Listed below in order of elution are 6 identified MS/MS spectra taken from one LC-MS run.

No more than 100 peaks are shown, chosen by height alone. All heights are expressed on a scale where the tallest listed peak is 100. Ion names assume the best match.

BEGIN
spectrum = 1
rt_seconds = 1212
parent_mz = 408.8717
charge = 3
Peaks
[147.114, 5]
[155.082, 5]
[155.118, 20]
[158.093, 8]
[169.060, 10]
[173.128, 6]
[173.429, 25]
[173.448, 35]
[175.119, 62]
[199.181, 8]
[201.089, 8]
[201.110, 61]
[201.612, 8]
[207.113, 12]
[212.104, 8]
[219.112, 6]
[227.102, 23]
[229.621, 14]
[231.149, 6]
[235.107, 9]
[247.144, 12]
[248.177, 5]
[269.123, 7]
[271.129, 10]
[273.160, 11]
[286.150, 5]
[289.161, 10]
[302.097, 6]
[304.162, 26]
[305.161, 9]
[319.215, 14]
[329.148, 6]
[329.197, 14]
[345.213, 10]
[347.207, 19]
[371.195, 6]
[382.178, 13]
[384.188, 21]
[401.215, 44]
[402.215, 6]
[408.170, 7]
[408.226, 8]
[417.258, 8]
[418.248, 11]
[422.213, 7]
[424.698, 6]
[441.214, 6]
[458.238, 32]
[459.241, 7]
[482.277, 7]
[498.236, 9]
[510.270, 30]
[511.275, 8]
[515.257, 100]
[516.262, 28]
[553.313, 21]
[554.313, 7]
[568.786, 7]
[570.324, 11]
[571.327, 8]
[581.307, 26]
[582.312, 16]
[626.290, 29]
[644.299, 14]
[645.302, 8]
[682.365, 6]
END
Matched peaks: GP internal 155.082 | y1-NH3 158.093 | y1 175.119 | y3^2 201.110 | y3^2 13C 201.612 | AY-CO internal 207.113 | GGP internal 212.104 | FA internal 219.112 | PE internal 227.102 | y4^2 229.621 | AY internal 235.107 | a2 248.177 | y2-H2O 286.150 | y2 304.162 | a3 319.215 | b3-H2O 329.197 | b3 347.207 | FAY internal 382.178 | b7^2 384.188 | y3 401.215 | y3 13C 402.215 | y4-NH3 441.214 | y4 458.238 | y4 13C 459.241 | a4 482.277 | y5-NH3 498.236 | b4 510.270 | b4 13C 511.275 | y5 515.257 | y5 13C 516.262 | a5 553.313 | a5 13C 554.313 | b5 581.307 | b5 13C 582.312 | y6-H2O 626.290 | y6 644.299 | y6 13C 645.302
Best candidate: KFAYAEGGPER
ID confidence: very strong

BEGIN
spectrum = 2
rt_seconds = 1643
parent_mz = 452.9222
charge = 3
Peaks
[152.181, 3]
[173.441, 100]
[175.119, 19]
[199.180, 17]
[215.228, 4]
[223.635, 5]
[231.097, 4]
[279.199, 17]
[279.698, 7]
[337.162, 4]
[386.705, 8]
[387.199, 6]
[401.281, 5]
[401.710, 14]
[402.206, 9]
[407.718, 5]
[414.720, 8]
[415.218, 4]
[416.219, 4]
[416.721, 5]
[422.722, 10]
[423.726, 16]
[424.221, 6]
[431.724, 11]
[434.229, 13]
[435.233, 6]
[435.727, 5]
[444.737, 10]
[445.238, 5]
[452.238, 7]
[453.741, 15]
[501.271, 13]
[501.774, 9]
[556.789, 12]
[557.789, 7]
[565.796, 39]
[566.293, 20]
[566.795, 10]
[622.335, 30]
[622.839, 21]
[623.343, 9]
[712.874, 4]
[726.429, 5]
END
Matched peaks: y1 175.119 | a2 199.180 | y4^2 279.199 | y4^2 13C 279.698 | y3 401.281 | y8^2 501.271 | y8^2 13C 501.774 | y9-H2O^2 556.789 | y9^2 565.796 | y9^2 13C 566.293 | y9^2 13C2 566.795 | y10^2 622.335 | y10^2 13C 622.839 | y10^2 13C2 623.343 | y6-NH3 726.429
Best candidate: ILEEEADRLLR
ID confidence: very strong

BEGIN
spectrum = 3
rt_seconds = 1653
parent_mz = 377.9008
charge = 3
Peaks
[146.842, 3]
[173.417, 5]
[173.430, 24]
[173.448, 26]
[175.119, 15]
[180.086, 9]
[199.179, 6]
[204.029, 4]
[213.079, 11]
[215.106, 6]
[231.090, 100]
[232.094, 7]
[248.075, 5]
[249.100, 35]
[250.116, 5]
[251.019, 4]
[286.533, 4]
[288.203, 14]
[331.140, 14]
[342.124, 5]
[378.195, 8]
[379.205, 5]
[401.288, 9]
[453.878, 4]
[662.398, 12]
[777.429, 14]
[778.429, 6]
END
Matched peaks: y1 175.119 | a2 199.179 | y2 288.203 | y3 401.288 | y5 662.398 | y6 777.429 | y6 13C 778.429
Best candidate: LLKDNFIIR
ID confidence: very strong

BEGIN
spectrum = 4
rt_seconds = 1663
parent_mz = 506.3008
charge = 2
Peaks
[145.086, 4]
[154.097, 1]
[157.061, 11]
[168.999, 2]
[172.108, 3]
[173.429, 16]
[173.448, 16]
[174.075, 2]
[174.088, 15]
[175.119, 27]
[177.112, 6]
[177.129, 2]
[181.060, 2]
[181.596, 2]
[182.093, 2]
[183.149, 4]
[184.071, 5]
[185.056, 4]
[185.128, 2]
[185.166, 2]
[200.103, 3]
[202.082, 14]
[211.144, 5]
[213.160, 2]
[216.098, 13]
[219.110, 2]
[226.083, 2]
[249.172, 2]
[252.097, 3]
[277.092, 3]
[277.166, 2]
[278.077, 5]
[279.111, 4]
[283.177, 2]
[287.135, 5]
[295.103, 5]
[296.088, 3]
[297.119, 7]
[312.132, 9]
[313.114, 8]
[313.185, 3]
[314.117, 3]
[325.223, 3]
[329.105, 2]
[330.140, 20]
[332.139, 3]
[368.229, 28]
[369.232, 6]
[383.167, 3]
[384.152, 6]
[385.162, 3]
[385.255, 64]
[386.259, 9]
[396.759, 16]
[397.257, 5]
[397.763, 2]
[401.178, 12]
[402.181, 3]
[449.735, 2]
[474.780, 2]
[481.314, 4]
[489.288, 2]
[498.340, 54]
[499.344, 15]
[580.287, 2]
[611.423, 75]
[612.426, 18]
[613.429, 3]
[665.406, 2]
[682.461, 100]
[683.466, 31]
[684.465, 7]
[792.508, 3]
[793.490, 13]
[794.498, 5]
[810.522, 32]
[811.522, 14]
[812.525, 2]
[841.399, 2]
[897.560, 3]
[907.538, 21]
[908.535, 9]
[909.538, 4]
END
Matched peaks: QA-CO internal 172.108 | a2 174.088 | y1 175.119 | LP-CO internal 183.149 | b2-H2O 184.071 | b2-NH3 185.056 | AI internal 185.128 | QA internal 200.103 | b2 202.082 | LP internal 211.144 | SQ internal 216.098 | SQA internal 287.135 | b3-H2O 312.132 | b3-NH3 313.114 | QAI internal 313.185 | b3-NH3 13C 314.117 | b3 330.140 | y3-NH3 368.229 | y3-NH3 13C 369.232 | b4-H2O 383.167 | b4-NH3 384.152 | y3 385.255 | y3 13C 386.259 | b4 401.178 | b4 13C 402.181 | y4-NH3 481.314 | y4 498.340 | y4 13C 499.344 | y5 611.423 | y5 13C 612.426 | y5 13C2 613.429 | y6 682.461 | y6 13C 683.466 | y6 13C2 684.465 | y7-NH3 793.490 | y7-NH3 13C 794.498 | y7 810.522 | y7 13C 811.522 | y7 13C2 812.525
Best candidate: NSQAILPLR
ID confidence: very strong

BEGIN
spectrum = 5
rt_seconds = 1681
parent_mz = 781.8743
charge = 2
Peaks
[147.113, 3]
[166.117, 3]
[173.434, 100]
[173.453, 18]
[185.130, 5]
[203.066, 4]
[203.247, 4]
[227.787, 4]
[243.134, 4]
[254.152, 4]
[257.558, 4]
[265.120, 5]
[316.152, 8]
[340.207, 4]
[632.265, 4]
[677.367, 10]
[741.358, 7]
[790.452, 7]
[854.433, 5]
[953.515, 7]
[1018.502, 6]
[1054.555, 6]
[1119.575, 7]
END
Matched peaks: y1 147.113 | b2 203.066 | b3 316.152 | y6-CH4SO 677.367 | y6 741.358 | y7-CH4SO 790.452 | y7 854.433 | y8-CH4SO 953.515 | y9-CH4SO 1054.555
Best candidate: SDLETYLGKDM(ox)FK
ID confidence: strong

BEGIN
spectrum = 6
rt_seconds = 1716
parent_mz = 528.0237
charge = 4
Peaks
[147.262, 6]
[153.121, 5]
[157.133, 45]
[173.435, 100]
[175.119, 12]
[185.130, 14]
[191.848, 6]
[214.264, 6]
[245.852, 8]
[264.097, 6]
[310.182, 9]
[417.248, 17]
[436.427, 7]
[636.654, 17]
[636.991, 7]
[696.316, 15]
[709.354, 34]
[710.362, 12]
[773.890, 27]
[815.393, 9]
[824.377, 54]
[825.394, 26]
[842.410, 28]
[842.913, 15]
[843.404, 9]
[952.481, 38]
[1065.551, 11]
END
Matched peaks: a2 157.133 | y1 175.119 | b2 185.130 | y3 417.248 | y5 709.354 | y5 13C 710.362 | y13^2 773.890 | y6 824.377 | y14^2 842.410 | y14^2 13C 842.913 | y7 952.481 | y8 1065.551
Best candidate: ALQLHGGYGFIKDYEIER
ID confidence: very strong

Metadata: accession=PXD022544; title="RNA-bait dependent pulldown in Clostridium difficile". Sample source (organism): Clostridioides difficile 630. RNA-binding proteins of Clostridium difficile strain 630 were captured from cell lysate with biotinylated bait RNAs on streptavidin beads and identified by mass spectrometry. Sample details: strain: 630; material: cell lysate; extract: RNA-bait pull-down eluate (streptavidin beads). For digestion, trypsin was used. The mass spectrometer used was Orbitrap Fusion, with HCD as the fragmentation method.